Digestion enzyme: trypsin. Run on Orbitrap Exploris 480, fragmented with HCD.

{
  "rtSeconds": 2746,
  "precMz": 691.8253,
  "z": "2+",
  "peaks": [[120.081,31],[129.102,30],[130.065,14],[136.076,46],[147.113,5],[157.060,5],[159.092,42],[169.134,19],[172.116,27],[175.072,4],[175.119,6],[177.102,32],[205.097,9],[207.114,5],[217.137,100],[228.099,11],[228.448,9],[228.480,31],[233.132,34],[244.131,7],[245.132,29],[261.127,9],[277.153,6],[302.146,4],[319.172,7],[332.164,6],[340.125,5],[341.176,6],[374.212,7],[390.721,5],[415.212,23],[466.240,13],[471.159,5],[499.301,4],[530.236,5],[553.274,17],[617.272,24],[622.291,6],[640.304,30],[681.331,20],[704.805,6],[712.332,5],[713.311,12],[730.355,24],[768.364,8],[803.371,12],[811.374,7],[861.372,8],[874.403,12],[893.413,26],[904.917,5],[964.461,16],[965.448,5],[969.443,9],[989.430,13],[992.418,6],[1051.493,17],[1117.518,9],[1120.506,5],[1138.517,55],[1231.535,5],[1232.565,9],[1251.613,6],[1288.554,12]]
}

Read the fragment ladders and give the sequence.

Since the precursor at m/z 691.8253 has charge 2+, its neutral mass is 1381.636 Da.

From the C-terminus, the y series, with water plus one proton (19.018) as its origin:
y1 147.113: +128.095 = K
y3 415.212: +268.099 = a gap consistent with H + M
y4 530.236: +115.024 = D
y5 617.272: +87.036 = S
y6 730.355: +113.083 = L/I
y7 893.413: +163.058 = Y
y8 964.461: +71.048 = A
y9 1051.493: +87.032 = S
y10 1138.517: +87.024 = S
y11 1251.613: +113.096 = L/I
Subtract the last y ion from the whole peptide (MH+): 131.03 = M

In the b series, reading runs from the N-terminus and begins at a proton (1.007):
b2 245.132: +244.125 = a gap consistent with F + P, or L/I + M
b3 332.164: +87.032 = S

Result: MLSSAYLSD(268.099 Da)K, incomplete where a mass is shown. L is written for L/I.

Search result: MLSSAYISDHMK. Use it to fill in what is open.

268.099: HM, 268.099 by calculation
Its calculated mass is 1381.637 Da, and the precursor gives 1381.636.

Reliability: confident
Peak labels:
ion	m/z
y1-H2O	129.102
imm(Y)	136.076
y1	147.113
int. SS-H2O	157.060
int. SS	175.072
a2	217.137
b2	245.132
y2-NH3	261.127
int. YI	277.153
b3	332.164
int. SDH	340.125
y3	415.212
y4	530.236
y5	617.272
y6-H2O	712.332
y6	730.355
y7	893.413
y8	964.461
y9	1051.493
y10-H2O	1120.506
y10	1138.517
y11	1251.613